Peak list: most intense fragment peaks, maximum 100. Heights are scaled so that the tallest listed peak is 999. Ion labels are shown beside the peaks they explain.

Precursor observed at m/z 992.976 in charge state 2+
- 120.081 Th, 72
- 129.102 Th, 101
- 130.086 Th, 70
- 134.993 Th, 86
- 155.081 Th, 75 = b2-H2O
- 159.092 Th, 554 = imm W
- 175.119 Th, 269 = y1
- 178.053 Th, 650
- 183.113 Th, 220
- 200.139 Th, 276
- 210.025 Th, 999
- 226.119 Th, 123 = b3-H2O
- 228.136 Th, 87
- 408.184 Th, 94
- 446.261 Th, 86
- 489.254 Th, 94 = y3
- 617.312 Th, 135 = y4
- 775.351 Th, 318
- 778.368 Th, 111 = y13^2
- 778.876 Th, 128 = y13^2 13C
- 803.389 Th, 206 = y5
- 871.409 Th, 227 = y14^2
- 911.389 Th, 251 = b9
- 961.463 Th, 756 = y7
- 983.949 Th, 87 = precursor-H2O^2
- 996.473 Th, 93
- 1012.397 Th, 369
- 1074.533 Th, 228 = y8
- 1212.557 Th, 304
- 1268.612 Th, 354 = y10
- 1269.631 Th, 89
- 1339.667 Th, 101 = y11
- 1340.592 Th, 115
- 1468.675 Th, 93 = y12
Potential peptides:
#1 ATAWSEAGHISAWQQWR: 99%
Modified residues: none
Theoretical neutral mass: 1983.9340 Da
Explained intensity: 48%
Source protein: Beta-galactosidase (lacZ, P00722)
Location: 706-722
Measured neutral mass: 1983.937 Da
Specificity: one end was not made by the enzyme
Order not shown by the fragments: A1-A3, G8-H9, S11-A12, Q15-W16

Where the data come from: The biological material was derived from Homo sapiens. Experimental condition: strain: U2OS; material: cells. enzyme=trypsin. Note that the instrument was Q Exactive.